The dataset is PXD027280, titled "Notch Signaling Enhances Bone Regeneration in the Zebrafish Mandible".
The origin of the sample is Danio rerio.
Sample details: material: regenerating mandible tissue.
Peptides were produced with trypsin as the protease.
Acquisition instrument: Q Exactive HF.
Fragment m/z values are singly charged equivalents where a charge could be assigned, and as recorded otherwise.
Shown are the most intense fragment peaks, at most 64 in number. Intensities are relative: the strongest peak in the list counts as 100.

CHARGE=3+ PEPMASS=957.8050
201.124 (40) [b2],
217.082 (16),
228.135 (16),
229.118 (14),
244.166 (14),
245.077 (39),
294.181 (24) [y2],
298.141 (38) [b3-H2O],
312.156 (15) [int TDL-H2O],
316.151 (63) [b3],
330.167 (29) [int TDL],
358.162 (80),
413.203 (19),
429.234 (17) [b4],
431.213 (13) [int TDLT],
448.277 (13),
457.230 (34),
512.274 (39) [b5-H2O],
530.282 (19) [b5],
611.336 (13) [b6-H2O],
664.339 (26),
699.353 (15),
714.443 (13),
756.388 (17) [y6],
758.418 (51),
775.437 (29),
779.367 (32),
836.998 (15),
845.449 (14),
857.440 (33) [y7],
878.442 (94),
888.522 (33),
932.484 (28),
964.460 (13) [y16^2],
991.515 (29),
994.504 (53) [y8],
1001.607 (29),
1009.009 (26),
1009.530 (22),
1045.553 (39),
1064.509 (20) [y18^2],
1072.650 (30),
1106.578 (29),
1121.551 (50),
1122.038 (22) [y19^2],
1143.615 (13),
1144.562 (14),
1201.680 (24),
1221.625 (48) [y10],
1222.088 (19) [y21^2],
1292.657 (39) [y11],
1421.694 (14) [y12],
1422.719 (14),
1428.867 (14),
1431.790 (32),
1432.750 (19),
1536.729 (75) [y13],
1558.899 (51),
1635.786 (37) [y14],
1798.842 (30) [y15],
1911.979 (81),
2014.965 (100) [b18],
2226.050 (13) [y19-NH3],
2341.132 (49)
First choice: VTDLTVN[Deamidated]LSEYVDEANLHTFESVFK [70%]; else VTDLTVNLSEYVDEANLHTFESVFK via the M+1 peak [30%]
Deamidation and a 13C precursor both add about 1 Da.
From protein: Proteasome inhibitor PI31 subunit (psmf1, A0A0R4II16)
Position in protein: 101-125